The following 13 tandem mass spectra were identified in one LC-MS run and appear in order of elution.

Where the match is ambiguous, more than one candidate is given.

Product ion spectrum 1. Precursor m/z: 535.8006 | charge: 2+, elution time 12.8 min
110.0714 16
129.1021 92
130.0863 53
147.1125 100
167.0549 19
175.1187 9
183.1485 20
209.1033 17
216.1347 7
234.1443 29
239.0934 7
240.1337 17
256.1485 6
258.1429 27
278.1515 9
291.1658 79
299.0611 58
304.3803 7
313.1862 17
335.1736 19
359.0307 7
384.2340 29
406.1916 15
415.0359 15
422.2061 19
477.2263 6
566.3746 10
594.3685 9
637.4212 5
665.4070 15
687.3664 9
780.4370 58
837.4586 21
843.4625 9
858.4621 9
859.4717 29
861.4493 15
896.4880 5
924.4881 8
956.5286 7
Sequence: RVQPIADGSK (confidence 99%)
Fragment annotation:
110.0714 16 ?
129.1021 92 y1-H2O
130.0863 53 y1-NH3
147.1125 100 y1
167.0549 19 ?
175.1187 9 ?
183.1485 20 ?
209.1033 17 ?
216.1347 7 y2-H2O
234.1443 29 y2
239.0934 7 ?
240.1337 17 ?
256.1485 6 ?
258.1429 27 ?
278.1515 9 ?
291.1658 79 y3
299.0611 58 ?
304.3803 7 ?
313.1862 17 ?
335.1736 19 ?
359.0307 7 ?
384.2340 29 b3
406.1916 15 y4
415.0359 15 ?
422.2061 19 ?
477.2263 6 y5
566.3746 10 a5
594.3685 9 b5
637.4212 5 ?
665.4070 15 b6
687.3664 9 y7
780.4370 58 b7
837.4586 21 b8
843.4625 9 ?
858.4621 9 ?
859.4717 29 ?
861.4493 15 ?
896.4880 5 y9-H2O
924.4881 8 b9
956.5286 7 ?

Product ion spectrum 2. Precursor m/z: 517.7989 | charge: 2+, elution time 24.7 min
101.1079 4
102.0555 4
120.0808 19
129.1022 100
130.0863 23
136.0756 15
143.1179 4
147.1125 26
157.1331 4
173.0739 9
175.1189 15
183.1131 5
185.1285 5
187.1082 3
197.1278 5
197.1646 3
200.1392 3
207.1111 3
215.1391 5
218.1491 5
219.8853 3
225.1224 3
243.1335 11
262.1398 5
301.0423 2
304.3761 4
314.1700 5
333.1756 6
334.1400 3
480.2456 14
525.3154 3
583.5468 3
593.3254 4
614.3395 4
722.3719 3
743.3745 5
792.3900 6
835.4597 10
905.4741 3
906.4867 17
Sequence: KALEIFADK (confidence 99%)
Fragment annotation:
101.1079 4 a1
102.0555 4 E immonium
120.0808 19 F immonium
129.1022 100 y1-H2O
130.0863 23 y1-NH3
136.0756 15 ?
143.1179 4 ?
147.1125 26 y1
157.1331 4 ?
173.0739 9 ?
175.1189 15 ?
183.1131 5 b2-NH3
185.1285 5 ?
187.1082 3 ?
197.1278 5 ?
197.1646 3 ?
200.1392 3 b2
207.1111 3 ?
215.1391 5 ?
218.1491 5 ?
219.8853 3 ?
225.1224 3 ?
243.1335 11 ?
262.1398 5 y2
301.0423 2 ?
304.3761 4 ?
314.1700 5 int(ALE)
333.1756 6 y3
334.1400 3 int(FAD)
480.2456 14 y4
525.3154 3 ?
583.5468 3 ?
593.3254 4 y5
614.3395 4 ?
722.3719 3 y6
743.3745 5 ?
792.3900 6 ?
835.4597 10 y7
905.4741 3 ?
906.4867 17 y8

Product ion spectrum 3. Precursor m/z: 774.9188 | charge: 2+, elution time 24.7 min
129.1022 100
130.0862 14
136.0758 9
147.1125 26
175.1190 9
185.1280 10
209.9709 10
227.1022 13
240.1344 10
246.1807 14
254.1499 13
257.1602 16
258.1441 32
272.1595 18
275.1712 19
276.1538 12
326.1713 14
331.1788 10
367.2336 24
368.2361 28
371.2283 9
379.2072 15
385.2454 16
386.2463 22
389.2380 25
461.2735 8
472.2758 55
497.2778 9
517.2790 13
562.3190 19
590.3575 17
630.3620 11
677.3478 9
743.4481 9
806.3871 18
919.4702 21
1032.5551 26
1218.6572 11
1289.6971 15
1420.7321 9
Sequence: KMASVLIEDTSVQK (confidence 99%)
Fragment annotation:
129.1022 100 y1-H2O
130.0862 14 y1-NH3
136.0758 9 ?
147.1125 26 y1
175.1190 9 ?
185.1280 10 ?
209.9709 10 ?
227.1022 13 ?
240.1344 10 ?
246.1807 14 ?
254.1499 13 ?
257.1602 16 y2-H2O
258.1441 32 y2-NH3
272.1595 18 ?
275.1712 19 y2
276.1538 12 ?
326.1713 14 ?
331.1788 10 b3
367.2336 24 ?
368.2361 28 ?
371.2283 9 int(ASVL)
379.2072 15 ?
385.2454 16 ?
386.2463 22 ?
389.2380 25 ?
461.2735 8 y4
472.2758 55 ?
497.2778 9 ?
517.2790 13 b5
562.3190 19 y5
590.3575 17 ?
630.3620 11 b6
677.3478 9 y6
743.4481 9 b7
806.3871 18 y7
919.4702 21 y8
1032.5551 26 y9
1218.6572 11 y11
1289.6971 15 y12
1420.7321 9 y13

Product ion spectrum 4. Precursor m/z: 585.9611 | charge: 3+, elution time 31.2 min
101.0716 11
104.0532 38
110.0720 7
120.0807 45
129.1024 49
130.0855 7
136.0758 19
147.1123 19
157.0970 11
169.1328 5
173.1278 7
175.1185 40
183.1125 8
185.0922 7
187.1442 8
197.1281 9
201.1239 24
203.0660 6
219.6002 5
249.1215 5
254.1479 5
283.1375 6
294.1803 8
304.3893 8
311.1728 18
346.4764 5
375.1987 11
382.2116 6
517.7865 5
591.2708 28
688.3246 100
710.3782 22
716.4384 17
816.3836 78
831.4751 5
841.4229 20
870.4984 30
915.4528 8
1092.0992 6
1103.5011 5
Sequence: VTANPVAGMVGAPSEAER (confidence 99%)
Fragment annotation:
101.0716 11 ?
104.0532 38 M immonium
110.0720 7 ?
120.0807 45 ?
129.1024 49 int(VG-CO)
130.0855 7 ?
136.0758 19 ?
147.1123 19 ?
157.0970 11 int(VG)
169.1328 5 int(PV-CO)
173.1278 7 a2
175.1185 40 y1
183.1125 8 b2-H2O
185.0922 7 int(PS)
187.1442 8 ?
197.1281 9 int(PV)
201.1239 24 b2
203.0660 6 ?
219.6002 5 ?
249.1215 5 ?
254.1479 5 b3-H2O
283.1375 6 int(ANP)
294.1803 8 ?
304.3893 8 ?
311.1728 18 int(NPV)
346.4764 5 ?
375.1987 11 y3
382.2116 6 ?
517.7865 5 ?
591.2708 28 y5
688.3246 100 y6
710.3782 22 b8
716.4384 17 ?
816.3836 78 y8
831.4751 5 ?
841.4229 20 b9
870.4984 30 ?
915.4528 8 y9
1092.0992 6 ?
1103.5011 5 ?

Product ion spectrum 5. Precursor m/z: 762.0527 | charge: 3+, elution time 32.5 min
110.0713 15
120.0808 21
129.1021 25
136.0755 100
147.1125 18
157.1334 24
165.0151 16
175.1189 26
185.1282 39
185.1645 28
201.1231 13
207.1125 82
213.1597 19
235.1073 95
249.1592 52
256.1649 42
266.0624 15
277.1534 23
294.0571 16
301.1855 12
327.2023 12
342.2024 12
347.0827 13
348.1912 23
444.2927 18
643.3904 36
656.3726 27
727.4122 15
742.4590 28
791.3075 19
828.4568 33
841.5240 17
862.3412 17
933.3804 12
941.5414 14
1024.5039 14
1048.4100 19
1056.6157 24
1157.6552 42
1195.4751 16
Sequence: AYIYTDGEDVTGSAVVSVRPGK (confidence 90%)
Fragment annotation:
110.0713 15 ?
120.0808 21 ?
129.1021 25 y1-H2O
136.0755 100 Y immonium
147.1125 18 y1
157.1334 24 ?
165.0151 16 ?
175.1189 26 ?
185.1282 39 ?
185.1645 28 ?
201.1231 13 int(VT)
207.1125 82 a2
213.1597 19 ?
235.1073 95 b2
249.1592 52 int(YI-CO)
256.1649 42 ?
266.0624 15 ?
277.1534 23 int(YI)
294.0571 16 ?
301.1855 12 y3
327.2023 12 ?
342.2024 12 ?
347.0827 13 ?
348.1912 23 b3
444.2927 18 ?
643.3904 36 y6
656.3726 27 ?
727.4122 15 ?
742.4590 28 y7
791.3075 19 ?
828.4568 33 ?
841.5240 17 y8
862.3412 17 ?
933.3804 12 ?
941.5414 14 ?
1024.5039 14 ?
1048.4100 19 ?
1056.6157 24 y11
1157.6552 42 y12
1195.4751 16 ?

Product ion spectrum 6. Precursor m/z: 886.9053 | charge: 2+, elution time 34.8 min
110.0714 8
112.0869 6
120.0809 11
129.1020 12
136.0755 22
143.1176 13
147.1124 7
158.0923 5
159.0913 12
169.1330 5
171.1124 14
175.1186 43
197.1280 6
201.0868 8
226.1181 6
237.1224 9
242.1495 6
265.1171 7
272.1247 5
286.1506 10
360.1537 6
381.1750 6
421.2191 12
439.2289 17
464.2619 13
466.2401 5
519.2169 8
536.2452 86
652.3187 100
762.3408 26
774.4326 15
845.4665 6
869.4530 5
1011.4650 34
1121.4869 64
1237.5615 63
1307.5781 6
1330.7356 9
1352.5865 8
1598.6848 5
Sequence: YTRDPEPFDWYQR (confidence 99%)
Fragment annotation:
110.0714 8 ?
112.0869 6 R-NH3 immonium
120.0809 11 F immonium
129.1020 12 ?
136.0755 22 Y immonium
143.1176 13 ?
147.1124 7 ?
158.0923 5 y1-NH3
159.0913 12 W immonium
169.1330 5 ?
171.1124 14 ?
175.1186 43 y1
197.1280 6 ?
201.0868 8 ?
226.1181 6 ?
237.1224 9 a2
242.1495 6 ?
265.1171 7 b2
272.1247 5 ?
286.1506 10 y2-NH3
360.1537 6 int(PFD)
381.1750 6 ?
421.2191 12 b3
439.2289 17 ?
464.2619 13 ?
466.2401 5 y3
519.2169 8 b4-NH3
536.2452 86 b4
652.3187 100 y4
762.3408 26 b6
774.4326 15 ?
845.4665 6 ?
869.4530 5 ?
1011.4650 34 y7
1121.4869 64 b9
1237.5615 63 y9
1307.5781 6 b10
1330.7356 9 ?
1352.5865 8 y10
1598.6848 5 b12

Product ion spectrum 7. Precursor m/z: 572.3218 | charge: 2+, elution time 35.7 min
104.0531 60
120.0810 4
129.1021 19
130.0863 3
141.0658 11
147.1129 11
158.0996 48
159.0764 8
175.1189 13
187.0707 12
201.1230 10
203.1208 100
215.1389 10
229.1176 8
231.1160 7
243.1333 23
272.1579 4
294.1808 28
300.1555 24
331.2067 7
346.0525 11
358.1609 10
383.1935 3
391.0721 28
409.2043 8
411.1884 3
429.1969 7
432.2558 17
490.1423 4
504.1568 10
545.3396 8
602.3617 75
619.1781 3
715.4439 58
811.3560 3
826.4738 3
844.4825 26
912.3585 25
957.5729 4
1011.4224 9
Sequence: ADLELGLTGVR (confidence 99%)
Fragment annotation:
104.0531 60 ?
120.0810 4 ?
129.1021 19 ?
130.0863 3 ?
141.0658 11 ?
147.1129 11 ?
158.0996 48 ?
159.0764 8 a2
175.1189 13 y1
187.0707 12 b2
201.1230 10 ?
203.1208 100 ?
215.1389 10 ?
229.1176 8 ?
231.1160 7 ?
243.1333 23 ?
272.1579 4 a3
294.1808 28 ?
300.1555 24 b3
331.2067 7 y3
346.0525 11 ?
358.1609 10 int(DLE)
383.1935 3 ?
391.0721 28 ?
409.2043 8 ?
411.1884 3 b4-H2O
429.1969 7 b4
432.2558 17 y4
490.1423 4 ?
504.1568 10 ?
545.3396 8 y5
602.3617 75 y6
619.1781 3 ?
715.4439 58 y7
811.3560 3 ?
826.4738 3 y8-H2O
844.4825 26 y8
912.3585 25 ?
957.5729 4 y9
1011.4224 9 ?

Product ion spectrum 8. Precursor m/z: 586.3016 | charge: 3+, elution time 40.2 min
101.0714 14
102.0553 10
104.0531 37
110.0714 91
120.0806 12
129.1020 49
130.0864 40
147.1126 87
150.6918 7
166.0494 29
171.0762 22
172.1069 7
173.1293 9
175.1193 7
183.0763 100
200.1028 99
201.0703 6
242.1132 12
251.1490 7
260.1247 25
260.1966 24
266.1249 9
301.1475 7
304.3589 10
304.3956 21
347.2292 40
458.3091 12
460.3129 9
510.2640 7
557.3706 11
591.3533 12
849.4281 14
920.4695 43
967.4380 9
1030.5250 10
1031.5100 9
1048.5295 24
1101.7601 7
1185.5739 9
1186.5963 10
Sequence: AQTSALHQAEEMLSIK (confidence 99%)
Fragment annotation:
101.0714 14 Q immonium
102.0553 10 E immonium
104.0531 37 M immonium
110.0714 91 H immonium
120.0806 12 ?
129.1020 49 y1-H2O
130.0864 40 y1-NH3
147.1126 87 y1
150.6918 7 ?
166.0494 29 ?
171.0762 22 ?
172.1069 7 a2
173.1293 9 ?
175.1193 7 ?
183.0763 100 b2-NH3
200.1028 99 b2
201.0703 6 ?
242.1132 12 int(TSA-H2O)
251.1490 7 int(LH)
260.1247 25 int(TSA)
260.1966 24 y2
266.1249 9 int(HQ)
301.1475 7 b3
304.3589 10 ?
304.3956 21 ?
347.2292 40 y3
458.3091 12 ?
460.3129 9 y4
510.2640 7 ?
557.3706 11 ?
591.3533 12 y5
849.4281 14 y7
920.4695 43 y8
967.4380 9 ?
1030.5250 10 y9-H2O
1031.5100 9 y9-NH3
1048.5295 24 y9
1101.7601 7 ?
1185.5739 9 y10
1186.5963 10 ?

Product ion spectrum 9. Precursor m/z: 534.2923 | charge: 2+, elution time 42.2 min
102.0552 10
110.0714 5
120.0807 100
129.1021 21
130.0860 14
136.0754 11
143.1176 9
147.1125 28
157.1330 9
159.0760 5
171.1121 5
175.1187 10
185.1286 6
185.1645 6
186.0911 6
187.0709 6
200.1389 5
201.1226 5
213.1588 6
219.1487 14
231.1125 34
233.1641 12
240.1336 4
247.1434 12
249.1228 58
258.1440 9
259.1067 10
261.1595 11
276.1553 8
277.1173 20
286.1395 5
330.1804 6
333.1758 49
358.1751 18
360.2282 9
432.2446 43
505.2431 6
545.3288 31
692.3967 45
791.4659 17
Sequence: EFVFLVGEK (confidence 99%)
Fragment annotation:
102.0552 10 a1
110.0714 5 ?
120.0807 100 F immonium
129.1021 21 y1-H2O
130.0860 14 y1-NH3
136.0754 11 ?
143.1176 9 ?
147.1125 28 y1
157.1330 9 ?
159.0760 5 int(GE-CO)
171.1121 5 ?
175.1187 10 ?
185.1286 6 ?
185.1645 6 int(LV-CO)
186.0911 6 ?
187.0709 6 int(GE)
200.1389 5 ?
201.1226 5 ?
213.1588 6 int(LV)
219.1487 14 int(FV-CO)
231.1125 34 ?
233.1641 12 int(FL-CO)
240.1336 4 ?
247.1434 12 int(FV)
249.1228 58 a2
258.1440 9 y2-H2O
259.1067 10 b2-H2O
261.1595 11 int(FL)
276.1553 8 y2
277.1173 20 b2
286.1395 5 int(VGE)
330.1804 6 ?
333.1758 49 y3
358.1751 18 b3-H2O
360.2282 9 int(VFL)
432.2446 43 y4
505.2431 6 b4-H2O
545.3288 31 y5
692.3967 45 y6
791.4659 17 y7

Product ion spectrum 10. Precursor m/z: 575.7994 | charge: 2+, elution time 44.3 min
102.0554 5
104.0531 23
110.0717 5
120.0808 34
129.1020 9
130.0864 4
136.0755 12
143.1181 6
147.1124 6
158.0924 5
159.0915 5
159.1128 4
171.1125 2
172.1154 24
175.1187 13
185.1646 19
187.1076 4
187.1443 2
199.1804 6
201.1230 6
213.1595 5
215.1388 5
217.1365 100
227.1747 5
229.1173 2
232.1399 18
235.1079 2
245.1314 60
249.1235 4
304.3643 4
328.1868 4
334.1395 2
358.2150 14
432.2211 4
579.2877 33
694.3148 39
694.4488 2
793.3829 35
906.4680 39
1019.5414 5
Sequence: MLLVDFAEGR (confidence 99%)
Fragment annotation:
102.0554 5 E immonium
104.0531 23 M immonium
110.0717 5 ?
120.0808 34 F immonium
129.1020 9 ?
130.0864 4 ?
136.0755 12 ?
143.1181 6 ?
147.1124 6 ?
158.0924 5 y1-NH3
159.0915 5 ?
159.1128 4 ?
171.1125 2 ?
172.1154 24 ?
175.1187 13 y1
185.1646 19 int(LV-CO)
187.1076 4 ?
187.1443 2 ?
199.1804 6 int(LL-CO)
201.1230 6 ?
213.1595 5 int(LV)
215.1388 5 ?
217.1365 100 a2
227.1747 5 int(LL)
229.1173 2 ?
232.1399 18 y2
235.1079 2 ?
245.1314 60 b2
249.1235 4 ?
304.3643 4 ?
328.1868 4 int(LVD)
334.1395 2 int(DFA)
358.2150 14 b3
432.2211 4 y4
579.2877 33 y5
694.3148 39 y6
694.4488 2 ?
793.3829 35 y7
906.4680 39 y8
1019.5414 5 y9

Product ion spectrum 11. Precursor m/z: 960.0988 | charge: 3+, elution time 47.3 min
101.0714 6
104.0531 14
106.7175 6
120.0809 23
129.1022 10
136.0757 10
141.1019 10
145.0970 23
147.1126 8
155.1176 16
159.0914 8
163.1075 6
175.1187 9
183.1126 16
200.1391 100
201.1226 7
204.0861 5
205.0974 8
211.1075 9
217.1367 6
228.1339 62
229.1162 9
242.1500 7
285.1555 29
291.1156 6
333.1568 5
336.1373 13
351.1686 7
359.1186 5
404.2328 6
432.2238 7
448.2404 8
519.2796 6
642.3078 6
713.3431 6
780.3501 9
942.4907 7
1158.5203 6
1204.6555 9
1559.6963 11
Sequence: NIGFMLQDDVADGPYYRQEWEGM[+15.9949]K (confidence 90%)
Fragment annotation:
101.0714 6 Q immonium
104.0531 14 M immonium
106.7175 6 ?
120.0809 23 F immonium
129.1022 10 y1-H2O
136.0757 10 Y immonium
141.1019 10 ?
145.0970 23 ?
147.1126 8 y1
155.1176 16 ?
159.0914 8 W immonium
163.1075 6 ?
175.1187 9 ?
183.1126 16 ?
200.1391 100 a2
201.1226 7 ?
204.0861 5 ?
205.0974 8 int(GF)
211.1075 9 b2-NH3
217.1367 6 ?
228.1339 62 b2
229.1162 9 ?
242.1500 7 int(LQ)
285.1555 29 b3
291.1156 6 ?
333.1568 5 y3-H2O
336.1373 13 int(GFM)
351.1686 7 y3
359.1186 5 int(QDD)
404.2328 6 ?
432.2238 7 b4
448.2404 8 ?
519.2796 6 ?
642.3078 6 ?
713.3431 6 ?
780.3501 9 y12(2+)
942.4907 7 ?
1158.5203 6 y19(2+)
1204.6555 9 ?
1559.6963 11 y12

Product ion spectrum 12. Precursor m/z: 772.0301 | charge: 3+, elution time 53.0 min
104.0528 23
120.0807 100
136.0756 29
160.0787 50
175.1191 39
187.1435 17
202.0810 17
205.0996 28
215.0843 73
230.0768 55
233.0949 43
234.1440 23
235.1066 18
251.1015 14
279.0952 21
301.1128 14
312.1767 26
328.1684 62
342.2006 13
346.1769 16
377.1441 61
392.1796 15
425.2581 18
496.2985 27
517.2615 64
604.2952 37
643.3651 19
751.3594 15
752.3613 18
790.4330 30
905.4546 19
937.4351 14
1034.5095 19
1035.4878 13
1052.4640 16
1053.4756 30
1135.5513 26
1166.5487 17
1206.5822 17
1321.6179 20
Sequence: MTLLDYAGQDATEDFFALHR (confidence 99%)
Fragment annotation:
104.0528 23 M immonium
120.0807 100 F immonium
136.0756 29 Y immonium
160.0787 50 ?
175.1191 39 y1
187.1435 17 ?
202.0810 17 ?
205.0996 28 a2
215.0843 73 b2-H2O
230.0768 55 ?
233.0949 43 b2
234.1440 23 ?
235.1066 18 int(YA)
251.1015 14 int(DY-CO)
279.0952 21 int(DY)
301.1128 14 int(GQD)
312.1767 26 y2
328.1684 62 b3-H2O
342.2006 13 int(LLD)
346.1769 16 b3
377.1441 61 ?
392.1796 15 int(LDY)
425.2581 18 y3
496.2985 27 y4
517.2615 64 ?
604.2952 37 ?
643.3651 19 y5
751.3594 15 ?
752.3613 18 ?
790.4330 30 y6
905.4546 19 y7
937.4351 14 ?
1034.5095 19 y8
1035.4878 13 ?
1052.4640 16 ?
1053.4756 30 ?
1135.5513 26 y9
1166.5487 17 ?
1206.5822 17 y10
1321.6179 20 y11

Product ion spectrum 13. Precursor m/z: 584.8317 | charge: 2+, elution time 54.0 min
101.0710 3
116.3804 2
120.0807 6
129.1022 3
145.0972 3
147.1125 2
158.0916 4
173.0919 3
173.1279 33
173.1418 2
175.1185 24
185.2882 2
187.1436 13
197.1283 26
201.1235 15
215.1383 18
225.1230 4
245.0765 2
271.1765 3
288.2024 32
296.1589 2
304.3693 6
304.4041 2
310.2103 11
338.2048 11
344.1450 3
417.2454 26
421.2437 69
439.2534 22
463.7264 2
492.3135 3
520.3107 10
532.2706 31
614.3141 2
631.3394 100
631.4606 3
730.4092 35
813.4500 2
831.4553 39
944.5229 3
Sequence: [-17.0265]-QLITVVDELR (confidence 99%)
Fragment annotation:
101.0710 3 Q immonium
116.3804 2 ?
120.0807 6 ?
129.1022 3 ?
145.0972 3 ?
147.1125 2 ?
158.0916 4 y1-NH3
173.0919 3 ?
173.1279 33 int(TV-CO)
173.1418 2 ?
175.1185 24 y1
185.2882 2 ?
187.1436 13 int(IT-CO)
197.1283 26 a2
201.1235 15 int(TV)
215.1383 18 int(IT)
225.1230 4 b2
245.0765 2 int(DE)
271.1765 3 y2-NH3
288.2024 32 y2
296.1589 2 ?
304.3693 6 ?
304.4041 2 ?
310.2103 11 a3
338.2048 11 b3
344.1450 3 int(VDE)
417.2454 26 y3
421.2437 69 b4-H2O
439.2534 22 b4
463.7264 2 ?
492.3135 3 ?
520.3107 10 b5-H2O
532.2706 31 y4
614.3141 2 y5-NH3
631.3394 100 y5
631.4606 3 ?
730.4092 35 y6
813.4500 2 y7-H2O
831.4553 39 y7
944.5229 3 ?

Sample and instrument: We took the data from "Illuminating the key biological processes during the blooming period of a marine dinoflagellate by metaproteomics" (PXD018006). Taxon: Prorocentrum donghaiense. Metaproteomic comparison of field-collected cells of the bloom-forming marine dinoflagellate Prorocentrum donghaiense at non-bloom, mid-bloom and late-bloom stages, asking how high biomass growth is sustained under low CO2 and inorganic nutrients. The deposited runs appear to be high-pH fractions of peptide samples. Conditions of this sample: material: cells (field phytoplankton); setting: coastal sea, dinoflagellate bloom area; extract: tryptic peptides, high-pH reversed-phase fraction. Peptides were produced with trypsin as the protease. Acquisition details: instrument Q Exactive HF, fragmentation HCD.